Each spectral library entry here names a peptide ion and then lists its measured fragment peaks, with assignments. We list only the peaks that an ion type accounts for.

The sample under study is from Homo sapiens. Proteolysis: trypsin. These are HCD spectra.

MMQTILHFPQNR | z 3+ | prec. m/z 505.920
101.071=19 <imm. Q>
104.053=100 <imm. M>
110.071=63 <imm. H>
120.080=30 <imm. F>
175.118=4 <y1>
187.143=10 <internal-TI-CO>
197.128=26 <internal-TI-H2O>
199.180=9 <internal-IL-CO>
212.102=10 <internal-QT-H2O>
215.138=7 <internal-TI>
223.154=2 <internal-LH-CO>
227.174=2 <internal-IL>
230.113=13 <internal-QT>
235.092=57 <a2>
251.149=8 <internal-LH>
257.639=4 <y4++>
260.105=10 <internal-MQ>
263.087=20 <b2>
285.133=4 <internal-HF>
325.185=6 <internal-QTI-H2O>
343.195=3 <internal-QTI>
361.154=7 <internal-MQT>
399.702=25 <y6++>
419.698=2 <b7-NH3++>
456.247=13 <y7++>
497.242=7 <y4-NH3>
512.785=7 <y8++>
513.287=8 <y8++ isotope>
514.271=69 <y4>
563.310=26 <y9++>
618.333=22 <y10-H2O++>
618.828=57 <y10-NH3++>
627.339=24 <y10++>
661.339=36 <y5>
683.854=3 <y11-H2O++>
692.858=41 <y11++>
701.327=3 <b6-NH3>
798.398=40 <y6>
855.411=2 <b7>
911.479=19 <y7>
1024.562=3 <y8>
Estimated probability: 0.99

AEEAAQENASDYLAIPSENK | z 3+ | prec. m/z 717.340
129.104=3 <y1-H2O>
136.077=38 <imm. Y>
147.114=2 <y1>
157.135=3 <internal-LA-CO>
173.093=4 <a2>
185.130=2 <internal-LA>
201.089=11 <b2>
261.158=6 <y2>
287.647=8 <y5++>
296.127=2 <internal-PSE-H2O>
314.137=2 <internal-PSE>
330.132=6 <b3>
344.190=3 <y6++>
401.168=6 <b4>
428.181=3 <internal-PSEN>
472.207=8 <b5>
477.234=3 <y4>
556.281=4 <y5-H2O>
557.266=5 <y5-NH3>
574.288=100 <y5>
600.269=6 <b6>
687.374=23 <y6>
729.307=4 <b7>
758.411=38 <y7>
843.350=3 <b8>
871.495=9 <y8>
914.387=3 <b9>
1034.569=3 <y9>
1116.455=14 <b11>
1149.592=2 <y10>
1236.619=2 <y11>
1261.508=1 <b12-H2O>
1262.493=3 <b12-NH3>
1279.516=13 <b12>
1392.598=2 <b13>
1463.634=4 <b14>
Estimated probability: 0.99

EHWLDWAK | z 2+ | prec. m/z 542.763
110.071=20 <imm. H>
129.102=24 <y1-H2O>
130.086=22 <y1-NH3>
147.113=32 <y1>
159.091=22 <imm. W>
200.140=4 <y2-H2O>
201.123=4 <y2-NH3>
218.150=21 <y2>
230.129=2 <internal-WA-CO>
239.113=8 <a2>
249.098=100 <b2-H2O>
258.123=3 <internal-WA>
267.108=66 <b2>
272.175=5 <internal-WL-CO>
274.118=2 <internal-DW-CO>
296.151=2 <internal-HW-CO>
300.170=3 <internal-WL>
302.113=6 <internal-DW>
324.145=5 <internal-HW>
373.151=5 <internal-DWA>
404.229=38 <y3>
415.196=20 <internal-WLD>
435.177=29 <b3-H2O>
453.187=19 <b3>
478.242=21 <y7++>
486.231=6 <internal-LDWA>
519.255=26 <y4>
533.758=23 <parent-H2O++>
534.259=23 <parent-H2O++ isotope>
548.262=6 <b4-H2O>
552.254=4 <internal-HWLD>
566.272=1 <b4>
601.277=4 <internal-WLDW>
632.339=34 <y5>
663.288=27 <b5-H2O>
681.294=8 <b5>
801.396=2 <y6-NH3>
818.418=72 <y6>
867.384=4 <b6>
920.401=2 <b7-H2O>
Estimated probability: 0.99